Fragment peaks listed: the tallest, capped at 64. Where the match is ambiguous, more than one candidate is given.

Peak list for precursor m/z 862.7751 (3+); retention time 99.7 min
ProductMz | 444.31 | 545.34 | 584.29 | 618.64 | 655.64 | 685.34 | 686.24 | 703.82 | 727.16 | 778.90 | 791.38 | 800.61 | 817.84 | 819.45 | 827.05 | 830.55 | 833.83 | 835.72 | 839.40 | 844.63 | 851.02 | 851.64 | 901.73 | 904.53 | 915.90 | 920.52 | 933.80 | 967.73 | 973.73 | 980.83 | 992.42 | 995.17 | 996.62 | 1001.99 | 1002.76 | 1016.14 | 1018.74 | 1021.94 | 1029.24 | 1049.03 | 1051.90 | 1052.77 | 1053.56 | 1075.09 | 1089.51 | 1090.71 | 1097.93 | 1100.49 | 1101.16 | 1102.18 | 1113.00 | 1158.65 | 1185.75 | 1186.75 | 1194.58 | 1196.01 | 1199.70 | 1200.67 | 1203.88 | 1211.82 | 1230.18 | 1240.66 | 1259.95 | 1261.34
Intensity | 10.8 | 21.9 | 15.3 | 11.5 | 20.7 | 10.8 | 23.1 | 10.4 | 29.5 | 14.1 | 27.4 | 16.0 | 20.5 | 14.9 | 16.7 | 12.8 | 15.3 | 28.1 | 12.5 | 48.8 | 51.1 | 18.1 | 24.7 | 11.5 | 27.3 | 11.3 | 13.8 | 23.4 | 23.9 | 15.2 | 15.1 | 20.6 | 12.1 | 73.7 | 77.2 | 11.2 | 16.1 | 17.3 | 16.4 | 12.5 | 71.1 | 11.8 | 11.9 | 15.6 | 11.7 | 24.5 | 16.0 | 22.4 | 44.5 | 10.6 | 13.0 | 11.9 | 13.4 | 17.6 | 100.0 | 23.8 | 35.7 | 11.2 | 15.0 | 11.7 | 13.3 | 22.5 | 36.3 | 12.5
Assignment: AKADVVGDMVNVQGLADAEDEAKLK
Est. probability: 99%
Close rivals: none close
PTMs: none
Molecular formula: C109H184N30O40S
Monoisotopic mass: 2585.3007 Da
Error: +1.1 ppm
Explained intensity: 33%
Bond coverage: 11 of 24
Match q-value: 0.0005
From protein: FprA family A-type flavoprotein (CPZ25_007960, A0A4P9C991)
Protein positions: 360-384
Stretches of unproven order: A1-K2, D8-M9, V10-V12, G14-L15, D17-K25
Ion assignments:
mz,ion
444.31,b9++
584.29,b6
973.73,y18++
1001.99,y19++
1018.74,y9
1051.90,y20++
1089.51,y10
1100.49,b11 or b22++
1101.16,y21++
1158.65,y22++
1194.58,y23++
1199.70,b12
1200.67,b12 M+1
1259.95,y12

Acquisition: Sample organism: Eubacterium maltosivorans. The sample: material: cells; time: late exponential phase. Protease used: trypsin. Tandem mass spectra were obtained on LTQ Orbitrap by means of CID fragmentation. The fragment scans are low resolution (about ±0.5 m/z).